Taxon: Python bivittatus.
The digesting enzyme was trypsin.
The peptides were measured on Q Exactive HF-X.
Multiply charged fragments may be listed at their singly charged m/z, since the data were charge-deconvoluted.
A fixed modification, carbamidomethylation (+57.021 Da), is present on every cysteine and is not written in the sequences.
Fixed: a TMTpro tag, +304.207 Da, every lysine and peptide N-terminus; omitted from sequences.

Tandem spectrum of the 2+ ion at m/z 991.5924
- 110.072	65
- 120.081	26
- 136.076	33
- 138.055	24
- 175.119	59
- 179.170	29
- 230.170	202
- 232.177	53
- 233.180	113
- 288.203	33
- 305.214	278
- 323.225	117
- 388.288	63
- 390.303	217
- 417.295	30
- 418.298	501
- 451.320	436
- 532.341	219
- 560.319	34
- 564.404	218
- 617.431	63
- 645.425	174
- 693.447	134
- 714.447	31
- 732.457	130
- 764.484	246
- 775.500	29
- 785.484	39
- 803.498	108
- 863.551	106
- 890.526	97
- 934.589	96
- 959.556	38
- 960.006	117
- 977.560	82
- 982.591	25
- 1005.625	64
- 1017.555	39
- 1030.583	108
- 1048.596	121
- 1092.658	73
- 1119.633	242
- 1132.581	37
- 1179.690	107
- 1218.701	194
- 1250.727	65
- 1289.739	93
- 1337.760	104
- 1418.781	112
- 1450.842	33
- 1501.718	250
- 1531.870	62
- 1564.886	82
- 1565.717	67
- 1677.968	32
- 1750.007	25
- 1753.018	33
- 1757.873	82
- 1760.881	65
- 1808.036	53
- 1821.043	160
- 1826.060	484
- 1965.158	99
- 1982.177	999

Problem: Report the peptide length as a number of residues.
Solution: 14 amino acid residues.

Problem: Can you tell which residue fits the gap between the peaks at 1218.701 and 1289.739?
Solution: The distance between the peaks is 71.038, which fits the residue mass of alanine (A), 71.037.

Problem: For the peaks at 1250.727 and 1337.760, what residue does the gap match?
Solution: The peaks are 87.033 apart, matching serine (S) with residue mass 87.032.

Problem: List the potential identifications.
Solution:
1. LNLSASSAAVAELK (confidence 0.99)

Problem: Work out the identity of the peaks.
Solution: y1 = 451.320; y2 = 564.404; y3 = 693.447; y4 = 764.484; y5 = 863.551; y6 = 934.589; y7 = 1005.625; y8 = 1092.658; y9 = 1179.690; y10 = 1250.727; y11 = 1337.760; y12 = 1450.842; y13 = 1564.886; b1 = 418.298; b2 = 532.341; b3 = 645.425; b4 = 732.457; b5 = 803.498; b6 = 890.526; b7 = 977.560; b8 = 1048.596; b9 = 1119.633; b10 = 1218.701; b11 = 1289.739; b12 = 1418.781; b13 = 1531.870; b4-H2O = 714.447; b5-H2O = 785.484; b7-H2O = 959.556; b8-H2O = 1030.583; a1 = 390.303; a3 = 617.431; a5 = 775.500; prec-H2O 2+ = 982.591; prec = 1982.177; intact tag = 305.214

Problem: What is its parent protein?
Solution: Trafficking protein particle complex subunit 13 (TRAPPC13, A0A9F2WL84), residues 110 to 123.

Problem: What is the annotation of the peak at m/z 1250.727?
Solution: That peak, m/z 1250.727, is y10: the last 10 residues (ASSAAVAELK), charge 1+.

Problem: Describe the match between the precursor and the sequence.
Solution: m/z calculated: 991.5925. Resulting error: -0.1 ppm.

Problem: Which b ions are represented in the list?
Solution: b1, b2, b3, b4, b5, b6, b7, b8, b9, b10, b11, b12 and b13.